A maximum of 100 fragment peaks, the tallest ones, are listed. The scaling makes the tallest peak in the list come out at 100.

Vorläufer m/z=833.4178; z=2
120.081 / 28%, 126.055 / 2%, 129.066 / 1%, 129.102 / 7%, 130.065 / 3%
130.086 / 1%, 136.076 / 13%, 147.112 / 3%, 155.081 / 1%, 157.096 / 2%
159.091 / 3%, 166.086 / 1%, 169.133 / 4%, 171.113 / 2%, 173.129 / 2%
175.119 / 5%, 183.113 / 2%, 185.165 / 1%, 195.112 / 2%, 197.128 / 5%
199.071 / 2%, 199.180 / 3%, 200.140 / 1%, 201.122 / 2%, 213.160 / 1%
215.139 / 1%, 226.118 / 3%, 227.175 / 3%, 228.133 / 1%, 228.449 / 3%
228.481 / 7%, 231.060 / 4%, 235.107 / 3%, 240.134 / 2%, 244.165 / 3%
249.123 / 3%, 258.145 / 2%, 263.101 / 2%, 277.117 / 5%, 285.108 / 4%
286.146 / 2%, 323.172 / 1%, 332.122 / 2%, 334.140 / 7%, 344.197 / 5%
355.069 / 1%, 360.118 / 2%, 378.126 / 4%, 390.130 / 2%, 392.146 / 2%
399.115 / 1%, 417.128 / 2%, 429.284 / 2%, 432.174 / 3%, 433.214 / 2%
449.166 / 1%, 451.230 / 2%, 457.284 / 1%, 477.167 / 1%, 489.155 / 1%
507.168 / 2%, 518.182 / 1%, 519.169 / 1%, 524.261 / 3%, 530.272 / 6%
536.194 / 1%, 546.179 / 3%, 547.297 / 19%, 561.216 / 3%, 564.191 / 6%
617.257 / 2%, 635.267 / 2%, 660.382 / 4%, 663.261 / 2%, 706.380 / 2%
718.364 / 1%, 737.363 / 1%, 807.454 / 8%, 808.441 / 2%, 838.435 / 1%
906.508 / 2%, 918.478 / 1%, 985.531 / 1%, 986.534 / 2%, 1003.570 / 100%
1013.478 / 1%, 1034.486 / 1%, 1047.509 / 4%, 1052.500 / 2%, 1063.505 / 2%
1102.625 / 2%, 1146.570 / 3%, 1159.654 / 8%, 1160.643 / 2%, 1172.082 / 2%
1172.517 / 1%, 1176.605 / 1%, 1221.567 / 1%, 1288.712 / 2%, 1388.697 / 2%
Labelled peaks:
F immonium: 120.081
int(GV-CO): 129.102
int(GV): 157.096
int(VP-CO): 169.133
y1: 175.119
int(VP): 197.128
b2: 231.060
int(DF-CO): 235.107
int(FE-CO): 249.123
int(DF): 263.101
int(FE): 277.117
y2-NH3: 286.146
int(FEG): 334.140
int(PVF): 344.197
b3-H2O: 360.118
b3: 378.126
int(DFE): 392.146
y3-NH3: 433.214
int(DFEG): 449.166
b4-H2O: 489.155
b4: 507.168
y4-NH3: 530.272
a5: 536.194
b5-H2O: 546.179
y4: 547.297
b5: 564.191
a6: 635.267
y5: 660.382
b6: 663.261
y6: 807.454
y7: 906.508
y8-NH3: 986.534
y8: 1003.570
y9: 1102.625
y10: 1159.654
y11: 1288.712
Proposed peptides:
#1 DDFEGVPVFIPFQR | 0.99
Monoisotopic mass: 1664.8199 Da
Error: +0.7 ppm
Observed mass: 1664.821 Da
Residues whose order the peaks leave open: P11-Q13

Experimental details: Species: Homo sapiens. Sample conditions: strain: HEK-293T; material: nuclear extract; extract: mNeonGreen-Trap immunoprecipitation. Digestion: trypsin. Acquisition: HCD on Orbitrap Exploris 480.